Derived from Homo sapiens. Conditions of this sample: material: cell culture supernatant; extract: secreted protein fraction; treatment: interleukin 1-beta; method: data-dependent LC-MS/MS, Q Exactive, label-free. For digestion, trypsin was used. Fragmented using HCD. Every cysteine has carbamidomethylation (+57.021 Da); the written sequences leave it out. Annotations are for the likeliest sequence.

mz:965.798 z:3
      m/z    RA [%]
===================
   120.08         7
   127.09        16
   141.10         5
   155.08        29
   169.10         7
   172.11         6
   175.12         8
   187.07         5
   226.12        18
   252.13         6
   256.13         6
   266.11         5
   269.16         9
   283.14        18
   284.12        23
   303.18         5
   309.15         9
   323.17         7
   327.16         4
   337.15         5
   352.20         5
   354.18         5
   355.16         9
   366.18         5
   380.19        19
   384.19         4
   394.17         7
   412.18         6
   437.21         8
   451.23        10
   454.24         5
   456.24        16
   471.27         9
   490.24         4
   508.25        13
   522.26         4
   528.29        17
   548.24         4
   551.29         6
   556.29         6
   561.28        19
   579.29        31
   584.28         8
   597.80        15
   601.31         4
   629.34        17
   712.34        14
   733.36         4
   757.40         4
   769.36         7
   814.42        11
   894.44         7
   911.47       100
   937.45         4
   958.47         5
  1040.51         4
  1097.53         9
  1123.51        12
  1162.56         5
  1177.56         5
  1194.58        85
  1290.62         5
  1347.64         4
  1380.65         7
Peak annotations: 175.12 y1; 303.18 y3; 471.27 y5; 528.29 y6; 629.34 y7; 757.40 y8; 814.42 y9; 911.47 y10; 456.24 y10²⁺; 1040.51 y11; 1097.53 y12; 1194.58 y13; 597.80 y13²⁺; 1380.65 y15; 155.08 b2; 252.13 b3; 309.15 b4; 380.19 b5; 451.23 b6; 508.25 b7; 579.29 b8; 733.36 b10; 958.47 b12; 1162.56 b14; 1290.62 b15; 1347.64 b16; 454.24 y5-NH3; 894.44 y10-NH3; 1177.56 y13-NH3; 490.24 b7-H2O; 561.28 b8-H2O; 127.09 a2; 352.20 a5; 551.29 a8; 141.10 int AP-CO; 169.10 int AP; 187.07 int GE; 226.12 int PQ; 256.13 int TGP; 266.11 int GEP-H2O; 283.14 int GPQ; 284.12 int GEP; 323.17 int PPGA; 327.16 int TGPA; 354.18 int QGPA; 355.16 int PAGE; 384.19 int PGQT; 412.18 int EPGQ; 437.21 int PGPQG; 584.28 int PGPQGF; 120.08 immonium F
Top hit: GPPGAAGAPGPQGFQGPAGEPGEPGQTGPAGAR (0.99)
Modified residues: none
Theoretical neutral mass: 2894.3696 Da
Explained intensity: 88%
Protein: Collagen alpha-2(I) chain (COL1A2, P08123)
Location: 100-132
Species: Homo sapiens
Measured neutral mass: 2894.372 Da
Order not shown by the fragments: G1-P2, P9-G10, P11-Q12, G13-F14, P17-A18, G19-E20, P29-A30, G31-A32